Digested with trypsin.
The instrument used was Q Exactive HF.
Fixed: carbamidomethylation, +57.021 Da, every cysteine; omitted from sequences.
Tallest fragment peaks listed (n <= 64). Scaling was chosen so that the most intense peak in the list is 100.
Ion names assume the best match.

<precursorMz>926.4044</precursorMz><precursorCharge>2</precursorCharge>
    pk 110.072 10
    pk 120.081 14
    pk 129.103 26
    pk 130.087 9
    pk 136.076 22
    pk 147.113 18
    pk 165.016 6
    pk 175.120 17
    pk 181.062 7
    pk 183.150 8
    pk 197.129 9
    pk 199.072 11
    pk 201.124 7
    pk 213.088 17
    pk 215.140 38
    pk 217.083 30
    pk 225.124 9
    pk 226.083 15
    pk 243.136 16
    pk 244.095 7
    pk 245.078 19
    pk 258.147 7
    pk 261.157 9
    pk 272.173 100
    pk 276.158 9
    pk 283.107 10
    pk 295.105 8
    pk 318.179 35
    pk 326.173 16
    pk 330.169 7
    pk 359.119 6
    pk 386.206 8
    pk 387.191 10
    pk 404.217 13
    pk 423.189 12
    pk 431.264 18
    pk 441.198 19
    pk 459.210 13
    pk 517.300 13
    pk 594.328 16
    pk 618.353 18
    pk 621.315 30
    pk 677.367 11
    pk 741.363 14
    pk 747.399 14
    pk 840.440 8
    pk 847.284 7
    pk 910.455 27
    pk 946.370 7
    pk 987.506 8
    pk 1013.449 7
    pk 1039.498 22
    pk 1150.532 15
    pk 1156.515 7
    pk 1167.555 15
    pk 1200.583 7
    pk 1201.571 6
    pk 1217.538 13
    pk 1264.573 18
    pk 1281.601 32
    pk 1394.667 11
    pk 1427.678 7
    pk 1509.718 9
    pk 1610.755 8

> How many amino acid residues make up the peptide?
16 residues.

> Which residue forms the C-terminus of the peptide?
Lysine (K)

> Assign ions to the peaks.
- 120.081: imm. F
- 129.103: y1-H2O
- 130.087: y1-NH3
- 136.076: imm. Y
- 147.113: y1
- 226.083: b2-H2O
- 244.095: b2
- 261.157: y2
- 283.107: b3-H2O
- 318.179: y3
- 431.264: y4
- 594.328: y5
- 677.367: y6-CH4SO
- 741.363: y6
- 840.440: y7
- 987.506: y8
- 1150.532: y9
- 1200.583: y10-CH4SO
- 1264.573: y10

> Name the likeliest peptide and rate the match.
ENGGTENM(diox)FVM(ox)YLGNK
Estimated probability: 90%
Other contenders: nothing close